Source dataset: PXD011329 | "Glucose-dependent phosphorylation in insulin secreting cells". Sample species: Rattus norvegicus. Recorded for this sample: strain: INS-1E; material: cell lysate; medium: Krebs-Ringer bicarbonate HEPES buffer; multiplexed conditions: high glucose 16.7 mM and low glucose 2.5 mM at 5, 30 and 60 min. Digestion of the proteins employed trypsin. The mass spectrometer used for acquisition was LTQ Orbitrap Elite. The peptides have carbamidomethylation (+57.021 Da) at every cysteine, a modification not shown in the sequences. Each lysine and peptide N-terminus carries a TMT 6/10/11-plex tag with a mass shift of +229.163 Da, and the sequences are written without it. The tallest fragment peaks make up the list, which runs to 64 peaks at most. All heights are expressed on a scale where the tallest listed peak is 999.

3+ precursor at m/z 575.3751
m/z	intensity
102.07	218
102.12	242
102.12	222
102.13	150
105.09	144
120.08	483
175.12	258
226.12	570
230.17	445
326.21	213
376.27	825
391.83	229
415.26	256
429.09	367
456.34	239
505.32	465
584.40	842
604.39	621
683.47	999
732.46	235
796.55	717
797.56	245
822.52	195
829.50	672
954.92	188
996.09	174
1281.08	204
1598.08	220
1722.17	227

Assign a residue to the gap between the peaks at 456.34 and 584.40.
The separation is 128.06, consistent with glutamine (Q) at residue mass 128.06.

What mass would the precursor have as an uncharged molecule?
Using (m/z − 1.00728) × 3, the mass is 1723.103 Da.

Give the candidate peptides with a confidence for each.
LLQVLVPQVEK
Match confidence: firm

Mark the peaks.
226.12 (internal PQ), 230.17 (whole tag), 376.27 (y1), 415.26 (y5^2), 456.34 (b2), 505.32 (y2), 584.40 (b3), 604.39 (y3), 683.47 (b4), 732.46 (y4), 796.55 (b5), 829.50 (y5)

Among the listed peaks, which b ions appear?
b2, b3, b4 and b5.

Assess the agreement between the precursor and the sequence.
From the calculated m/z, 575.3744, an error of +1.2 ppm follows.

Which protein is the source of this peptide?
HID1 domain containing (Hid1, D4A0C3), residues 700 to 710.